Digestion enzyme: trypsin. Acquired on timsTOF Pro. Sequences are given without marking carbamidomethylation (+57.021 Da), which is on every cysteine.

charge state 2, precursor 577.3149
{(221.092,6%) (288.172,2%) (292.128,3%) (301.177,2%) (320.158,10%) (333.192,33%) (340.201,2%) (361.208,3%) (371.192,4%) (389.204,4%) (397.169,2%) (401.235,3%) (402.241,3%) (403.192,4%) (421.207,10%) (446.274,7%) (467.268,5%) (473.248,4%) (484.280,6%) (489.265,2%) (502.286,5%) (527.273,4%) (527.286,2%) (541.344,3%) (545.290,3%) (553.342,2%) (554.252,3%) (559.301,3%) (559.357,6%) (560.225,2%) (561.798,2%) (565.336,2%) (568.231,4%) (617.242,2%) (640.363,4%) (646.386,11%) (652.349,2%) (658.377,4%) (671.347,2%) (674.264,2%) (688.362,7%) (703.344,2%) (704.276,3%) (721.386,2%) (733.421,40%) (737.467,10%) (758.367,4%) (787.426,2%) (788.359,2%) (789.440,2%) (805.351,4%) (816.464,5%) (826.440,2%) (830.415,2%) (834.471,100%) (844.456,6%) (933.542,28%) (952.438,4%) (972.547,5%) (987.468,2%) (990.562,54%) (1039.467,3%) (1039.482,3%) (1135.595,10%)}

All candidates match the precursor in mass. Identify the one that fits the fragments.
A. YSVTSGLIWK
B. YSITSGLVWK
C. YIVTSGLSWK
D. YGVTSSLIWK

D
Matched b and y ion counts: 4 for A, 2 for B, 2 for C and 12 for D.

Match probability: 0.99
Explained peaks: 221.092 (b2); 320.158 (b3); 333.192 (y2); 389.204 (int. TSSL); 401.235 (int. SSLI); 403.192 (b4-H2O); 421.207 (b4); 446.274 (y3); 467.268 (y8++); 541.344 (y4-H2O); 559.357 (y4); 646.386 (y5); 733.421 (y6); 816.464 (y7-H2O); 834.471 (y7); 933.542 (y8); 972.547 (y9-H2O); 990.562 (y9)